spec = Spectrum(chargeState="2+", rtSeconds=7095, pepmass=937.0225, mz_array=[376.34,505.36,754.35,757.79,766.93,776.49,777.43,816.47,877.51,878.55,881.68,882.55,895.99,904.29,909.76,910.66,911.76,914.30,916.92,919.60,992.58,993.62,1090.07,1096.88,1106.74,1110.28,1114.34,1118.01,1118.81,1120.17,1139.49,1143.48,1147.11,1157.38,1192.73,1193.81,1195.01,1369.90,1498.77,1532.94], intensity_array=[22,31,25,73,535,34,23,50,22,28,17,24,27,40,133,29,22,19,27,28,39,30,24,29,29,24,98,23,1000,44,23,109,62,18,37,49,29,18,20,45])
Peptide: ELVPELSLDTGTLEK(+229.16) (moderate)
Observed mass: 1872.030 Da
Peak annotations:
y1: 376.34
y2: 505.36
y5: 776.49
y6: 877.51
y7: 992.58
y9: 1192.73
b8: 881.68
y7 M+1: 993.62

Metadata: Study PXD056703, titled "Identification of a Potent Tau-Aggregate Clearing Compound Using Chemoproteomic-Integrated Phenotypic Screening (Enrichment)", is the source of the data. The sample analysed here came from Homo sapiens. The sample: strain: SH-SY5Y; material: cell lysate; extract: streptavidin enrichment of probe-labelled proteins. Protease: trypsin. Mass spectrometer Orbitrap Fusion Lumos, fragmentation CID. Fragment m/z values are accurate only to about 0.5.